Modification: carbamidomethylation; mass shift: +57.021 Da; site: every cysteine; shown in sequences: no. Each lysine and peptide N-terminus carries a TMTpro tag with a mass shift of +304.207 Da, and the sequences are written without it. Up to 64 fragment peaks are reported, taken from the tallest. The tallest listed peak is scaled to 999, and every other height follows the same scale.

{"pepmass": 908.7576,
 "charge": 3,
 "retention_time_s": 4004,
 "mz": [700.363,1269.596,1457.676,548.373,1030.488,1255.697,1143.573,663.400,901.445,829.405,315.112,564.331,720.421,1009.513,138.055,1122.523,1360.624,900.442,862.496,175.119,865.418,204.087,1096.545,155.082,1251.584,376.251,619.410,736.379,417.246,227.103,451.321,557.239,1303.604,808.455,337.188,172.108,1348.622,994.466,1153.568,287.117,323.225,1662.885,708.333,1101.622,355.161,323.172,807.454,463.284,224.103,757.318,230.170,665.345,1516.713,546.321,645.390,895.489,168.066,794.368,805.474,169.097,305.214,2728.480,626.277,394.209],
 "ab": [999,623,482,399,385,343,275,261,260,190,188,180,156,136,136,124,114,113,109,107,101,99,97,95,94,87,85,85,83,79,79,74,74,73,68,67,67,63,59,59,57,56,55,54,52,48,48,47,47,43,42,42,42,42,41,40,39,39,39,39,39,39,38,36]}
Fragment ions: 175.119 (y(1)); 305.214 (whole tag); 315.112 (internal PGC); 355.161 (internal AEPG); 376.251 (b(1)); 417.246 (y(3)); 463.284 (b(2)); 546.321 (b(3)-H2O); 557.239 (internal PGCLE); 564.331 (b(3)); 645.390 (b(4)-H2O); 663.400 (b(4)); 700.363 (y(6)); 720.421 (b(5)); 807.454 (b(6)); 829.405 (y(7)); 900.442 (y(8)); 1009.513 (b(8)); 1096.545 (b(9)); 1153.568 (b(10))
Proposed peptides:
1. ASTVGSSDSGDPGCLEAEPGELER, near certain
Mass error: -0.3 ppm
Bonds covered: 14 of 23
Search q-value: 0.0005
Residues whose order the peaks leave open: S7-D8, D11-E16, P19-E21, L22-E23

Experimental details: The sample was taken from Rattus norvegicus. Sample conditions: material: hippocampus; time: young adult (8 weeks old at start); tmt mix: ethanol gavage and water gavage rats; fraction: 1. Enzyme used for proteolysis: trypsin. Mass spectrometer: Q Exactive HF.